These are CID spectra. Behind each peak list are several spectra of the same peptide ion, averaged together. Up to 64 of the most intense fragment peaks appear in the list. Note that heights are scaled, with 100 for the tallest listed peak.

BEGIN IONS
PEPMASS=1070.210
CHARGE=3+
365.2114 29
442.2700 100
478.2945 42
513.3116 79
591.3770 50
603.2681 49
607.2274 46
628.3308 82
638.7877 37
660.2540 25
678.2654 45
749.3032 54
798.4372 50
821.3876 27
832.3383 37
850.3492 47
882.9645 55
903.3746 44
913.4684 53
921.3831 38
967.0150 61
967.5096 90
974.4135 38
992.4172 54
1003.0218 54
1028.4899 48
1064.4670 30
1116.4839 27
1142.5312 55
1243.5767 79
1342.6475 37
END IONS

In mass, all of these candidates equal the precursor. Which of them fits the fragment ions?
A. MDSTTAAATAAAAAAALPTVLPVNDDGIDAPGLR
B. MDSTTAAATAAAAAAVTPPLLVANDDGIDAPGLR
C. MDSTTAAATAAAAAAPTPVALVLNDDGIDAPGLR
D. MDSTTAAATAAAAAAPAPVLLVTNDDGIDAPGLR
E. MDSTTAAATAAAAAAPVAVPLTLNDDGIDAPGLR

Answer: D (MDSTTAAATAAAAAAPAPVLLVTNDDGIDAPGLR).

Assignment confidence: very high
Ions assigned:
ion	m/z
internal-PAPV	365.2114
y4	442.2700
internal-PAPVL	478.2945
y5	513.3116
internal-PAPVLL	591.3770
b6	607.2274
y6	628.3308
b7-H2O	660.2540
b7	678.2654
b8	749.3032
y8	798.4372
b9-H2O	832.3383
b9	850.3492
y17++	882.9645
b10-H2O	903.3746
y9	913.4684
b10	921.3831
y19++	967.0150
y19++ iso1	967.5096
b11-H2O	974.4135
b11	992.4172
y10	1028.4899
b13-H2O	1116.4839
y11	1142.5312
y12	1243.5767
y13	1342.6475